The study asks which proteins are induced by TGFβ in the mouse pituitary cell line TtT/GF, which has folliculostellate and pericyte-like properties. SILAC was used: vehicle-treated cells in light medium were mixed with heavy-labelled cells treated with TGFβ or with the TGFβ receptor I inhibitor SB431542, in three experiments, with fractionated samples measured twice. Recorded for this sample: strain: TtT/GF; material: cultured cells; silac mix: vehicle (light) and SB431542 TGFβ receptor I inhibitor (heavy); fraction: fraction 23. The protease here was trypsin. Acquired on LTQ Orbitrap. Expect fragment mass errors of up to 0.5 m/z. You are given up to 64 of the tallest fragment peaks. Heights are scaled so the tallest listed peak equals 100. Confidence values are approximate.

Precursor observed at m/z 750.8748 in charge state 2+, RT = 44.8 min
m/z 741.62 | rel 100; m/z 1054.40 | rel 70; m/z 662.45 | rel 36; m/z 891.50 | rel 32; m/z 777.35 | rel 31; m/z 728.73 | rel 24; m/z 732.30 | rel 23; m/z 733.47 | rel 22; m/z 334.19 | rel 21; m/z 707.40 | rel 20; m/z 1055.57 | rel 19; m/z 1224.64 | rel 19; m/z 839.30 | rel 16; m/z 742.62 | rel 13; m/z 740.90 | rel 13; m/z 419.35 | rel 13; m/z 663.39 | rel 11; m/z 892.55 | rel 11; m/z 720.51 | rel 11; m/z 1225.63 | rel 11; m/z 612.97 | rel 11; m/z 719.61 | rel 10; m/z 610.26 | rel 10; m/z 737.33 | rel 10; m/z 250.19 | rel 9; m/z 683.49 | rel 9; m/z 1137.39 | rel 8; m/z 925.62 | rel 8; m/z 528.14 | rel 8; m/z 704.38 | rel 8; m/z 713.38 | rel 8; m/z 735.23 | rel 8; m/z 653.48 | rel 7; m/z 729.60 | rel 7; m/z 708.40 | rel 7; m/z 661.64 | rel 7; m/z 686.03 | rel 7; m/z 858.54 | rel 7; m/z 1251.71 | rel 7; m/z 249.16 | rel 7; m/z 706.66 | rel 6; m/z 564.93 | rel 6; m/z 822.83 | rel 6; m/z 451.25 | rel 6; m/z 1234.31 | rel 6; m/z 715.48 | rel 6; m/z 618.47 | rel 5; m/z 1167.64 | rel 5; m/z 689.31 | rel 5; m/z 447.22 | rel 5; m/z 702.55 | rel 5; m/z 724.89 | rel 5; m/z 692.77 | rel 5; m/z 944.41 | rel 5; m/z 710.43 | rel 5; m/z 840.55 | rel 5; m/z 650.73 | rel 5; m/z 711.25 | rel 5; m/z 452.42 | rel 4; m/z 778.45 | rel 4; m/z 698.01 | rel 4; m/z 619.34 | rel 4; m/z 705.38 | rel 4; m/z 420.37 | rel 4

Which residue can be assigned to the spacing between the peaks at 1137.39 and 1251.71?
The separation is 114.32, consistent with asparagine (N) at residue mass 114.04.

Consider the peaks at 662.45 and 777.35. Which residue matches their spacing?
The gap comes to 114.90. The residue that fits is aspartate (D), residue mass 115.03.

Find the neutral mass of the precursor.
1499.735 Da, where the mass equals 2 times (m/z − 1.00728).

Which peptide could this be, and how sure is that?
YLGLYNDPNSNPK(+6.02) (high, 99%)

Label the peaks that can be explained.
prec-H2O 2+ 741.62; y9 1054.40; y6 662.45; y8 891.50; y7 777.35; b3 334.19; b6-NH3 707.40; y9 isotope 1055.57; y11 1224.64; b7 839.30; a4 419.35; y6 isotope 663.39; y8 isotope 892.55; y11 isotope 1225.63; y11 2+ 612.97; b5 610.26; y2 250.19; b10 1137.39; y9 2+ 528.14; b6-NH3 isotope 708.40; b11 1251.71; a2 249.16; y4 451.25; y10 1167.64; b4 447.22; y7 isotope 778.45

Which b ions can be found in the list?
b3, b4, b5, b7, b10 and b11.

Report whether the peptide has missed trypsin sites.
Missed sites: 0.

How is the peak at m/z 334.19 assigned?
m/z 334.19 corresponds to b3, i.e. the first 3 residues (YLG), charge 1+.